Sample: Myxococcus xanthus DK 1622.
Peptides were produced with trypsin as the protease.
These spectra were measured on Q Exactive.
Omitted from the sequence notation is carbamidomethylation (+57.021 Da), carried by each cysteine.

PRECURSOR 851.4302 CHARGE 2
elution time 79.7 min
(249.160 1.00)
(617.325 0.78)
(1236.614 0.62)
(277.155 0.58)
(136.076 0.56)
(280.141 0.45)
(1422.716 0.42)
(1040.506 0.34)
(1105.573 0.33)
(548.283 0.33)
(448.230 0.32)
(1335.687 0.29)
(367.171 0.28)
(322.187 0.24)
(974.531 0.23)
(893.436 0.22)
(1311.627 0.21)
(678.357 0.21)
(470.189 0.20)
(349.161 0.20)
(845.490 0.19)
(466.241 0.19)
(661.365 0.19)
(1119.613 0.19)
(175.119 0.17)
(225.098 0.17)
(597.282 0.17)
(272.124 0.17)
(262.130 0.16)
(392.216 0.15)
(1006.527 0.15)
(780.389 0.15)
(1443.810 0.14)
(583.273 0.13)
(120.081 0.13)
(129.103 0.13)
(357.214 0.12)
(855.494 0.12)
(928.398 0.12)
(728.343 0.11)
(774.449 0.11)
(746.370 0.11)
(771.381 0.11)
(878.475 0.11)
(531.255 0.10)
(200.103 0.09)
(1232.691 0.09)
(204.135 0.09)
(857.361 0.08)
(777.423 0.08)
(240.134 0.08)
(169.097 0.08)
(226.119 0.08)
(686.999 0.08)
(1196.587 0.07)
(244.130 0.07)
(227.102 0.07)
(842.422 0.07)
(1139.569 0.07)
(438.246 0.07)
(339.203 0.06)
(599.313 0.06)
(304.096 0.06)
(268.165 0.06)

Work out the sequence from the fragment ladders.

The neutral mass of the precursor (m/z 851.4302, 2+) is 1700.846 Da.

y ladder from the C-terminus, baseline water + proton = 19.018:
y1 175.119: +156.101 = R
y2 322.187: +147.068 = F
y4 548.283: +226.096 = a gap (could be E + P, in either order)
y5 661.365: +113.082 = L/I
y6 774.449: +113.084 = L/I
y7 845.490: +71.041 = A
y8 974.531: +129.041 = E
y9 1105.573: +131.042 = M
y10 1236.614: +131.041 = M
y11 1335.687: +99.073 = V
y12 1422.716: +87.029 = S
Last y -> MH+ (whole peptide): 279.14 = an open gap

b fragments, read from the N-terminus, starting with one proton (1.007):
b(n) 280.141: +279.134 = an open gap
b(n) 367.171: +87.030 = S
b(n) 466.241: +99.070 = V
b(n) 597.282: +131.041 = M
b(n) 857.361: +260.079 = a gap (could be E + M, in either order)
b(n) 928.398: +71.037 = A

The steps fix (279.134 Da)SVMMEALL(226.096 Da)FR, where a mass stands for residues that they leave open. Read L as L or I.

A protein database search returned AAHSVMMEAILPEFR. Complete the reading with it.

279.134: AAH, 279.133 by calculation
226.096: PE, 226.095 by calculation
The peptide's calculated mass is 1700.838 Da.

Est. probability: 99%
Annotation:
1236.614	y10
280.141	b3
1422.716	y12
1105.573	y9
548.283	y4
448.230	b5-18
1335.687	y11
367.171	b4
322.187	y2
974.531	y8
349.161	b4-18
845.490	y7
466.241	b5
661.365	y5
175.119	y1
225.098	int. HS
597.282	b6
262.130	b3-18
780.389	y13(2+)
120.081	immonium F
928.398	b9
774.449	y6
771.381	y13-18(2+)
531.255	y4-17
857.361	b8
227.102	int. PE
842.422	precursor-18(2+)
438.246	a5
Apparently also in the isolation window: YILNGVFFEPQSTGK, charge 2, m/z 850.44; its peaks: y2 204.135, b2 277.155, y4 392.216, y6 617.325, y7 746.370, y8 893.436, y9 1040.506, y10 1139.569